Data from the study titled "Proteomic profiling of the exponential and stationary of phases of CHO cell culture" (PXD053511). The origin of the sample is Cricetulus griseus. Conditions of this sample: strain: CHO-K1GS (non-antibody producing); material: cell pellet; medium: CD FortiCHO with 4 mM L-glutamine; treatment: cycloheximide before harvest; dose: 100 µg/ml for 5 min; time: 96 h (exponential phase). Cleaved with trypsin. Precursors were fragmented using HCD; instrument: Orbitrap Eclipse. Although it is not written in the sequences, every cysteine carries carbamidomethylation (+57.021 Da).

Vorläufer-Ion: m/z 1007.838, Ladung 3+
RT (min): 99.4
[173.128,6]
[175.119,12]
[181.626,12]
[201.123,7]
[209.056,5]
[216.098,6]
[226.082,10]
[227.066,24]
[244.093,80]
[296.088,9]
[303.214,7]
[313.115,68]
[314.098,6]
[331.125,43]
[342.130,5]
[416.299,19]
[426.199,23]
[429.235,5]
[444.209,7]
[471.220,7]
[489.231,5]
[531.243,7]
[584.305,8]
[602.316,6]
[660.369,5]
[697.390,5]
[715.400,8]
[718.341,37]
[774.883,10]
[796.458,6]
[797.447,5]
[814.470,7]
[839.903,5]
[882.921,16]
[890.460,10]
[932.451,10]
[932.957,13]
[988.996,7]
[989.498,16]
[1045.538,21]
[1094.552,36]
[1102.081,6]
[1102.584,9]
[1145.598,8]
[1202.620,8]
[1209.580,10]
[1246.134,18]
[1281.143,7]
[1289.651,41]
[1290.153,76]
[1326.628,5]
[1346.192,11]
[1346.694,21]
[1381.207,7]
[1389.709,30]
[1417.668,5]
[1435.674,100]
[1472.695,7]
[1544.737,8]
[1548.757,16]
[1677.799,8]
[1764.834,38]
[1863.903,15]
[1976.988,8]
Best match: DQSLSSNSILLVSELPEDGFTEEDIRK
How sure: secure
Calculated monoisotopic mass: 3020.4826 Da
Bonds covered: 20 of 26
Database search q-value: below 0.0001
Protein's organism: Cricetulus griseus
Neutral mass: 3020.492 Da
Assignments:
[173.128,6] (internal SL-CO)
[175.119,12] (unknown)
[181.626,12] (unknown)
[201.123,7] (internal SL)
[209.056,5] (unknown)
[216.098,6] (a2)
[226.082,10] (b2-H2O)
[227.066,24] (b2-NH3)
[244.093,80] (b2)
[296.088,9] (unknown)
[303.214,7] (y2)
[313.115,68] (b3-H2O)
[314.098,6] (b3-NH3)
[331.125,43] (b3)
[342.130,5] (internal PED)
[416.299,19] (y3)
[426.199,23] (b4-H2O)
[429.235,5] (internal LVSE)
[444.209,7] (b4)
[471.220,7] (unknown)
[489.231,5] (unknown)
[531.243,7] (b5)
[584.305,8] (unknown)
[602.316,6] (unknown)
[660.369,5] (y5)
[697.390,5] (unknown)
[715.400,8] (unknown)
[718.341,37] (y12^2)
[774.883,10] (y13^2)
[796.458,6] (unknown)
[797.447,5] (unknown)
[814.470,7] (unknown)
[839.903,5] (unknown)
[882.921,16] (y15^2)
[890.460,10] (y7)
[932.451,10] (y16^2)
[932.957,13] (y16^2+i)
[988.996,7] (y17^2)
[989.498,16] (y17^2+i)
[1045.538,21] (y18^2)
[1094.552,36] (y9)
[1102.081,6] (y19^2)
[1102.584,9] (y19^2+i)
[1145.598,8] (y20^2)
[1202.620,8] (y21^2)
[1209.580,10] (y10)
[1246.134,18] (y22^2)
[1281.143,7] (y23-NH3^2)
[1289.651,41] (y23^2)
[1290.153,76] (y23^2+i)
[1326.628,5] (unknown)
[1346.192,11] (y24^2)
[1346.694,21] (y24^2+i)
[1381.207,7] (y25-NH3^2)
[1389.709,30] (y25^2)
[1417.668,5] (y12-H2O)
[1435.674,100] (y12)
[1472.695,7] (unknown)
[1544.737,8] (unknown)
[1548.757,16] (y13)
[1677.799,8] (y14)
[1764.834,38] (y15)
[1863.903,15] (y16)
[1976.988,8] (y17)